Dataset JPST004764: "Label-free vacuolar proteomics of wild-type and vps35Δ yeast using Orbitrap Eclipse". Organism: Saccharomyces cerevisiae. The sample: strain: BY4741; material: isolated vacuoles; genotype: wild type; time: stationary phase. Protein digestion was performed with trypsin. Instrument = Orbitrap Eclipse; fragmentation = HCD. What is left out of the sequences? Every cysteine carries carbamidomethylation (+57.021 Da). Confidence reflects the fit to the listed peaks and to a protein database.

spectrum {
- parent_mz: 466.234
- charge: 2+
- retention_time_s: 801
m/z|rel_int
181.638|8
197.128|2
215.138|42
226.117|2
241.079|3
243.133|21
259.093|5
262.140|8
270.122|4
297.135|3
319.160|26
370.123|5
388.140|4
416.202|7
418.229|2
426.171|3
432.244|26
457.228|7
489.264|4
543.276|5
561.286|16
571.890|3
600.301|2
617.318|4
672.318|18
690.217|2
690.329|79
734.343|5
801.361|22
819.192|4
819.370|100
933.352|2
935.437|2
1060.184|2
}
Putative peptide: QWQAVGDK
Est. probability: 90%
Formula: C41H62N12O13; Calculated mass: 930.4559 Da; Intensity explained: 13%; Precursor neutral mass: 930.453 Da
Marked peaks: 262.14 is y2; 297.14 is b2-H2O; 319.16 is y3; 418.23 is y4; 426.17 is b3-NH3; 457.23 is prec-H2O 2+; 489.26 is y5; 600.30 is y6-NH3; 617.32 is y6